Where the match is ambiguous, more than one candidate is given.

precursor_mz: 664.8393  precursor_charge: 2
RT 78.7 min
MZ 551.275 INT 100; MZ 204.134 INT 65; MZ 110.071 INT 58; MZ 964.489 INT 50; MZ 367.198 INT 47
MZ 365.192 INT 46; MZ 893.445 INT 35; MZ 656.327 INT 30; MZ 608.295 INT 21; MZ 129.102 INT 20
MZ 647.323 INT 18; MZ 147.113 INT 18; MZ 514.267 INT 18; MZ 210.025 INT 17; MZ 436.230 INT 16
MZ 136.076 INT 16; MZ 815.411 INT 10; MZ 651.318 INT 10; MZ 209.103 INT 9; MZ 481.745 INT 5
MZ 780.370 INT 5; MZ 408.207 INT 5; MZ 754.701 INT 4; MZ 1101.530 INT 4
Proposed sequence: LNHALEHFYGK 0.99
Molecular formula: C62H89N17O16; Intensity explained: 94%; Bonds covered: 10 of 10; Source protein: Ribosomal subunit interface protein (PP_5700, A0A140FWQ2); Species: Pseudomonas putida; Residues the ladder does not order: none
Annotation:
immonium H 110.07
y1-H2O+ 129.10
immonium Y 136.08
y1+ 147.11
y2+ 204.13
int(HA) 209.10
b3+ 365.19
y3+ 367.20
b7++ 408.21
b4+ 436.23
b8++ 481.75
y4+ 514.27
y9++ 551.28
y10++ 608.30
y5+ 651.32
prec-NH3++ 656.33
y6+ 780.37
b7+ 815.41
y7+ 893.45
y8+ 964.49
y9+ 1101.53

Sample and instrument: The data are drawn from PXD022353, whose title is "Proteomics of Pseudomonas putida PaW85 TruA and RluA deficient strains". Sampled organism(s): Pseudomonas putida KT2440. Cleavage enzyme: trypsin. Spectrometer: LTQ Orbitrap XL.